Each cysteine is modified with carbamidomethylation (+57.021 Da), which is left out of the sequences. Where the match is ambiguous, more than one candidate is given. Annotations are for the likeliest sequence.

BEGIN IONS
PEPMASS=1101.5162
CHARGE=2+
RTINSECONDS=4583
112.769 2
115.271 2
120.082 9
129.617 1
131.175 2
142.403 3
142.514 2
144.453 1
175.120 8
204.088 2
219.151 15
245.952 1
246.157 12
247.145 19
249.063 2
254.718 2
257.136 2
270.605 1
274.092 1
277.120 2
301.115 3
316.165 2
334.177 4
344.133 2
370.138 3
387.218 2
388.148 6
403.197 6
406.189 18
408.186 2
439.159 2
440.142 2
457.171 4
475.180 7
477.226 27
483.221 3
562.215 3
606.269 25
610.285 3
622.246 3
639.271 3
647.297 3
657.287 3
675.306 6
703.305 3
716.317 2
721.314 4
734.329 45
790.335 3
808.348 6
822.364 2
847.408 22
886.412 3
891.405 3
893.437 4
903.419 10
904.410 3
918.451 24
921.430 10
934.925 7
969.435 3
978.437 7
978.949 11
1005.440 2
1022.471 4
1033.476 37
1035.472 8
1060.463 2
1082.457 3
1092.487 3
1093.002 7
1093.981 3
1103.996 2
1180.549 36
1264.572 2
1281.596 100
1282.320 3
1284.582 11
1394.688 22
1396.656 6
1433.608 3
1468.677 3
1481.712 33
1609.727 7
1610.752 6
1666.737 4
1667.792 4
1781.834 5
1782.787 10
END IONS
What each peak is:
- y1, 175.120
- y2, 246.157
- y3, 406.189
- y4, 477.226
- y5, 606.269
- y6, 734.329
- y7, 847.408
- y8, 918.451
- y9, 1033.476
- y10, 1180.549
- y11, 1281.596
- y12, 1394.688
- y13, 1481.712
- y14, 1610.752
- y15, 1667.792
- y16, 1781.834
- y16++, 891.405
- y17++, 934.925
- y18++, 978.437
- b2, 247.145
- b3, 334.177
- b7, 721.314
- b8, 808.348
- b9, 921.430
- b12, 1284.582
- y6-H2O, 716.317
- y11-NH3, 1264.572
- y18-H2O++, 969.435
- b3-H2O, 316.165
- b4-H2O, 403.197
- b7-H2O, 703.305
- b8-H2O, 790.335
- b9-H2O, 903.419
- b9-NH3, 904.410
- a2, 219.151
- a9, 893.437
- parent-NH3++, 1093.002
- internal NGQ[+0.9840], 301.115
- internal SNGQ[+0.9840], 388.148
- imm(F), 120.082
Suggested sequence: VFSSNGQ[+0.9840]SITFDAIQEACAR [0.80]; else VFSSN[+0.9840]GQSITFDAIQEACAR [0.15]

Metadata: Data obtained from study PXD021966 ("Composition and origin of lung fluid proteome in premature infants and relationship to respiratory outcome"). The sample analysed here came from Homo sapiens. Sample conditions: material: tracheal aspirate; clinical group: intubated premature infant with lung injury. Cleaved with trypsin. The spectra come from Q Exactive, and fragmentation was by HCD.